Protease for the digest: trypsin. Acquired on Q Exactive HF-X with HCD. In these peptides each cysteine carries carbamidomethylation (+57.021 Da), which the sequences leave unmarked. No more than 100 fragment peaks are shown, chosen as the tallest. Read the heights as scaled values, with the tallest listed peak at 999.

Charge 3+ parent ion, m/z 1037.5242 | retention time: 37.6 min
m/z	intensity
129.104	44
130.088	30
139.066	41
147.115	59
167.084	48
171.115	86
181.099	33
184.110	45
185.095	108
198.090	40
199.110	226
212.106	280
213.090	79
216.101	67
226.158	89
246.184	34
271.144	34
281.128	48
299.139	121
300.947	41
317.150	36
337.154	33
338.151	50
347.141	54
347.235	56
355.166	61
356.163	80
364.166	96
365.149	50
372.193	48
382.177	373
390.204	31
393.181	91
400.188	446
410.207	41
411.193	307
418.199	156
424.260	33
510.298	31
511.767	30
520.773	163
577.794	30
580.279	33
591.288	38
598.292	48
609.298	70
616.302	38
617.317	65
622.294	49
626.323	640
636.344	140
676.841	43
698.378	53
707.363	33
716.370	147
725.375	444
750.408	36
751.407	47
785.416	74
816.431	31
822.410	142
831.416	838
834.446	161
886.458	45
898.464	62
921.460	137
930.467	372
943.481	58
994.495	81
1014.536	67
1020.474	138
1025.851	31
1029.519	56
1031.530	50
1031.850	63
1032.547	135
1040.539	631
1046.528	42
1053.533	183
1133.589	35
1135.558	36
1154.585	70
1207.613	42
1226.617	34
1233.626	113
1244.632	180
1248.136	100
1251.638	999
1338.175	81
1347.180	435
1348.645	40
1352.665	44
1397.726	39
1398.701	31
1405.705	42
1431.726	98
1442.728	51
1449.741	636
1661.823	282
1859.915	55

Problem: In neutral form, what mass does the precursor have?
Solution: First m/z − 1.00728, then × 3: 3109.551 Da.

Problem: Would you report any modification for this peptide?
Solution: No, there is none to report.

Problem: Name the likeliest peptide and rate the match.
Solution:
  GGTTTPTPKPDPTPTPDPTPNPGTSSTYTVK (confident)

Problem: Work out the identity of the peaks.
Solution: 129.104 -> y(1)-H2O | 130.088 -> y(1)-NH3 | 147.115 -> y(1) | 171.115 -> internal TP-CO | 181.099 -> internal TP-H2O | 184.110 -> internal PN-CO | 185.095 -> internal PD-CO | 198.090 -> b(3)-H2O | 199.110 -> internal TP | 212.106 -> internal PN | 213.090 -> internal PD | 216.101 -> b(3) | 226.158 -> internal PK | 246.184 -> y(2) | 299.139 -> b(4)-H2O | 317.150 -> b(4) | 347.235 -> y(3) | 390.204 -> a(5) | 400.188 -> b(5)-H2O | 410.207 -> internal PTPN | 411.193 -> internal PDPT | 418.199 -> b(5) | 424.260 -> internal PTPK | 510.298 -> y(4) | 511.767 -> y(10)-H2O²⁺ | 520.773 -> y(10)²⁺ | 577.794 -> y(11)²⁺ | 598.292 -> b(7)-H2O | 609.298 -> internal PDPTPT | 616.302 -> b(7) | 617.317 -> b(13)-H2O²⁺ | 622.294 -> internal PDPTPN | 626.323 -> b(13)²⁺ | 636.344 -> internal PTPKPD | 676.841 -> y(13)²⁺ | 698.378 -> y(6) | 716.370 -> b(15)-H2O²⁺ | 725.375 -> b(15)²⁺ | 785.416 -> y(7) | 822.410 -> b(17)-H2O²⁺ | 831.416 -> b(17)²⁺ | 886.458 -> y(8) | 921.460 -> b(19)-H2O²⁺ | 930.467 -> b(19)²⁺ | 943.481 -> y(9) | 1029.519 -> y(20)²⁺ | 1031.850 -> precursor-NH3³⁺ | 1040.539 -> y(10) | 1053.533 -> b(11) | 1135.558 -> y(22)²⁺ | 1154.585 -> y(11) | 1233.626 -> b(13)-H2O | 1248.136 -> y(24)²⁺ | 1251.638 -> b(13) | 1338.175 -> y(26)-H2O²⁺ | 1347.180 -> y(26)²⁺ | 1431.726 -> b(15)-H2O | 1449.741 -> b(15) | 1661.823 -> b(17) | 1859.915 -> b(19)

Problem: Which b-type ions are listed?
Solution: b3, b4, b5, b7, b11, b13, b15, b17 and b19.

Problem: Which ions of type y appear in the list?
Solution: y1, y2, y3, y4, y6, y7, y8, y9, y10, y11, y13, y20, y22, y24 and y26.